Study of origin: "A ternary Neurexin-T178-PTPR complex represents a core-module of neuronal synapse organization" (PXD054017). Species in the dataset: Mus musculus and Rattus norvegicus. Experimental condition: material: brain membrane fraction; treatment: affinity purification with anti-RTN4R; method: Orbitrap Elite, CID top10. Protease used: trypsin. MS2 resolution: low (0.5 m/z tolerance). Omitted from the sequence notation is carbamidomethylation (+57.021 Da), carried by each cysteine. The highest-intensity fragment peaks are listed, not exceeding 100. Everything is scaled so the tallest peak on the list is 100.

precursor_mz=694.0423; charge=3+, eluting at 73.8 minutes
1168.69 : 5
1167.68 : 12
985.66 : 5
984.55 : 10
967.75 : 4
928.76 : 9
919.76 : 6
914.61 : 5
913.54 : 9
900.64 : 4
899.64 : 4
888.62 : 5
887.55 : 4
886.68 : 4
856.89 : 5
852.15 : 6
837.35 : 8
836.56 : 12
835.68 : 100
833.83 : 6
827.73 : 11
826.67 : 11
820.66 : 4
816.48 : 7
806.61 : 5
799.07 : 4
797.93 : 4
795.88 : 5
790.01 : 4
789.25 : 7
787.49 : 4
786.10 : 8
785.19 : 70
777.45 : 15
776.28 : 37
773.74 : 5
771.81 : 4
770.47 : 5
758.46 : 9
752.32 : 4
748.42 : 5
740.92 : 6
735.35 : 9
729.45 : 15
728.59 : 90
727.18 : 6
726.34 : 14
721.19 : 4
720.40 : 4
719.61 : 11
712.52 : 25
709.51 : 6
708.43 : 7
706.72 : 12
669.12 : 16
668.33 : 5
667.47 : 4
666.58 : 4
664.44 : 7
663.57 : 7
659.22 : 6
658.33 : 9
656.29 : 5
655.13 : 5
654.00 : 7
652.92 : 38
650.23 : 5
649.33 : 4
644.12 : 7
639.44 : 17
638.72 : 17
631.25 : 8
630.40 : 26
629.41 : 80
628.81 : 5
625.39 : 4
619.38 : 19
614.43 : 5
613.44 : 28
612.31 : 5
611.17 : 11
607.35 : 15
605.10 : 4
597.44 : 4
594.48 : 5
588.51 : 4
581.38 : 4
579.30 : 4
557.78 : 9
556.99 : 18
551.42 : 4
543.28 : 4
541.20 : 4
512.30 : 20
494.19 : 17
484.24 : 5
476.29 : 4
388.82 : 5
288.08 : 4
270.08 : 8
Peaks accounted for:
y6	629.41
y8 +HF	913.54
y9 +A	984.55
y10^2 +K	556.99
y11^2 +L	613.44
y13^2 +TE	728.59
y14^2 +L	785.19
y15^2 +T	835.68
y17^2 +GE	928.76
y17^3	619.38
b5	512.30
b6 +L	625.39
b11	1167.68
b12^2 +H	652.92
y7-H2O	758.46
y12-H2O^2	669.12
y13-H2O^2	719.61
y15-H2O^2	826.67
b5-H2O	494.19
b6-H2O	607.35
b7-H2O	708.43
b7 or b13^2	726.34
y7 or y14-H2O^2	776.28
y6 isotope	630.40
y8 isotope	914.61
y9 isotope	985.66
b11 isotope	1168.69
Candidate: (-17.03)-QLGETLTELKAHFPGLQSK
Match probability: 0.99
Alternative assignments: none in contention
PTMs: cyclisation to pyroglutamate on the N-terminus
Elemental formula: C94H150N24O29
Monoisotopic mass: 2079.1001 Da
Share of listed intensity explained: 59%
Cleavages seen: 10 of 18
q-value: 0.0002
Measured neutral mass: 2079.105 Da